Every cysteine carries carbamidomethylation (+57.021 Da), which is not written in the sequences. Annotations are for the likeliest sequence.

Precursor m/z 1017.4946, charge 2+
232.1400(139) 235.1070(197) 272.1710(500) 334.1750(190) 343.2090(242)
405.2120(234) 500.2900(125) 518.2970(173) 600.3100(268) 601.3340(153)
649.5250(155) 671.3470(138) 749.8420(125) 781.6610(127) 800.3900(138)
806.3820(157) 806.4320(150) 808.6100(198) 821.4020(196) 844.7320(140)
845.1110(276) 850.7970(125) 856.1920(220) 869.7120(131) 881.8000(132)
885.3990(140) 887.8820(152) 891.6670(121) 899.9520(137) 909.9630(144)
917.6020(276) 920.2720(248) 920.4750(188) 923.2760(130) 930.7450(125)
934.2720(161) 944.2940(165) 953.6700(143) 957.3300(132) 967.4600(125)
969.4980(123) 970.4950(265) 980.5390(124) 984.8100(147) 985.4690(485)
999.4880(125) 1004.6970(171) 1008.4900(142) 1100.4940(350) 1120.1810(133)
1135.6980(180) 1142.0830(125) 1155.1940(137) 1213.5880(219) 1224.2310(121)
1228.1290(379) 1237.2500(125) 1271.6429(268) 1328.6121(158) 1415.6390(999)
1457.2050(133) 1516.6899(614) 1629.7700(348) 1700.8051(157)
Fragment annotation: b2+ = 235.1070; y2+ = 272.1710; b3+ = 334.1750; y3+ = 343.2090; b4+ = 405.2120; b5-H2O+ = 500.2900; b5+ = 518.2970; y5+ = 600.3100; b6-H2O+ = 601.3340; y6+ = 671.3470; y14-H2O++ = 749.8420; y7+ = 800.3900; y15-H2O++ = 806.3820; b8+ = 821.4020; y9-H2O+ = 967.4600; y9+ = 985.4690; prec-H2O++ = 1008.4900; y10+ = 1100.4940; y11+ = 1213.5880; y12+ = 1328.6121; y13+ = 1415.6390; y14+ = 1516.6899; y15+ = 1629.7700; y16+ = 1700.8051
Matches:
1. SFVALTSDLDGQEAEQAPR	99%
Modifications: none
Precursor mass error: +2.2 ppm
Intensity explained: 49%
Backbone bonds with an ion: 14 of 18
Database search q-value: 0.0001
Taxon: Toxoplasma gondii
Measured neutral mass: 2032.975 Da
Order not fixed by the main ion series: S1-F2, G11-Q12, E15-Q16, P18-R19

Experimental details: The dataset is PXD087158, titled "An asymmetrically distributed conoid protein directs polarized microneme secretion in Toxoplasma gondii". The sample was sourced from Toxoplasma gondii ME49. Biotinylated proteins enriched on streptavidin magnetic beads, separated by SDS-PAGE, in-gel reduced, alkylated and trypsin-digested; peptides analysed by LC-MS/MS on Orbitrap Astral and Orbitrap Eclipse. Experimental condition: extract: streptavidin enrichment of biotinylated proteins, in-gel tryptic digest. The protease here was trypsin.